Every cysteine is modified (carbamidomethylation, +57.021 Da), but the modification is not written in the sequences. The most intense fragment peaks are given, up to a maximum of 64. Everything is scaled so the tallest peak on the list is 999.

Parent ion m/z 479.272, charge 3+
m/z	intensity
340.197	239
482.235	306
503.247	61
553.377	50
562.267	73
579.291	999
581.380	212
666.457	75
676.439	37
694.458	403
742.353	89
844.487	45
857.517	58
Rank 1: KIIPELYPYGSR
How sure: very likely
Modifications: none
Calculated monoisotopic mass: 1434.7871 Da
Explained intensity: 77%
Backbone bonds with an ion: 3 of 11
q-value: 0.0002
Residues the ladder does not order: K1-L6, Y9-R12
Peak identities: {"y4": 482.235, "y5": 579.291, "y6": 742.353, "b6": 694.458, "b7": 857.517, "y5-NH3": 562.267, "b6-H2O": 676.439, "a6": 666.457}

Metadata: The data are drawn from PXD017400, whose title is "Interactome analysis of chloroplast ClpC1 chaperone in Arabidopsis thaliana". The sample was taken from Arabidopsis thaliana. Strep-Tactin XT affinity purification, SDS-PAGE, 6 gel slices per lane, in-gel trypsin digestion, nanoLC C18 100 min gradient, Q Exactive data-dependent MS/MS. Protease used: trypsin. Measured on Q Exactive.